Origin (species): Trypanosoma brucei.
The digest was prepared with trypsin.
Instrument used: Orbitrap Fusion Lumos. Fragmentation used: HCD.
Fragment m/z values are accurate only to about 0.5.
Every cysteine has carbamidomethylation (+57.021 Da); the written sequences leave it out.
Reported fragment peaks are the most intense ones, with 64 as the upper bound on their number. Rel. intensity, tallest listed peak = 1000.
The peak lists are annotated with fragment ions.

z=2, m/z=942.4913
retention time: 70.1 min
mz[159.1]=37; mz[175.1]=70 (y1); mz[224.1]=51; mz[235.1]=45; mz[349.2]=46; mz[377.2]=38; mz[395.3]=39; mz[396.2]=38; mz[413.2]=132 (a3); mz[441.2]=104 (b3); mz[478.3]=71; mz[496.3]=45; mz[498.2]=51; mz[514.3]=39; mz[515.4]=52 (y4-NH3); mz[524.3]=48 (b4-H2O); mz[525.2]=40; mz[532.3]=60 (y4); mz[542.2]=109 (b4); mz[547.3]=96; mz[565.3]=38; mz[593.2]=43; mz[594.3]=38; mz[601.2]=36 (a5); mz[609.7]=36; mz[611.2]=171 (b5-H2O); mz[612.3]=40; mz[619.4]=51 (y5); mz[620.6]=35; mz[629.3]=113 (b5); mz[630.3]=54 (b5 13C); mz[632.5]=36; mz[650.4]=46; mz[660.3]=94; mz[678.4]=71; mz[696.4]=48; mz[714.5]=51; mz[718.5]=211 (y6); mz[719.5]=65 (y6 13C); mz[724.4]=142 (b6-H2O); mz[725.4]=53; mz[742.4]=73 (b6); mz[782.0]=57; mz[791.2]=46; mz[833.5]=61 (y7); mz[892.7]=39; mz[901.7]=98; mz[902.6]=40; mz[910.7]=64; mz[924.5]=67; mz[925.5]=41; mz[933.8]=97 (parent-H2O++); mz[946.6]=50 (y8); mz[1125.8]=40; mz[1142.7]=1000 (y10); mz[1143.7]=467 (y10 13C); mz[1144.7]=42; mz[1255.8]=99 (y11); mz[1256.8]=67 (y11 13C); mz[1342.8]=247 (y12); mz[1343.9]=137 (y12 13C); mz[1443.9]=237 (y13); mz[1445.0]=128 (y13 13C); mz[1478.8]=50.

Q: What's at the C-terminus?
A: Arginine, R.

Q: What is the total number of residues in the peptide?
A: 16 residues.

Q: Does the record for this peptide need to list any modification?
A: Yes, specifically acetylation on the N-terminus and oxidation on M1.

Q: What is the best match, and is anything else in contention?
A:
#1 [Acetyl]-M[Oxidation]NHTSIPVIDVSPLFR, 99%

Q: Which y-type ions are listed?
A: y1, y4, y5, y6, y7, y8, y10, y11, y12 and y13.

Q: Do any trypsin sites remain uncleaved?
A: None.

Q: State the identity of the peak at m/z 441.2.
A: m/z 441.2 is due to b3, that is, the first 3 residues (MNH), charge 1+.

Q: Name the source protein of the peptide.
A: Iron/ascorbate oxidoreductase family protein, putative (Tb07.30D13.200, Q57TY7), residues 1 to 16.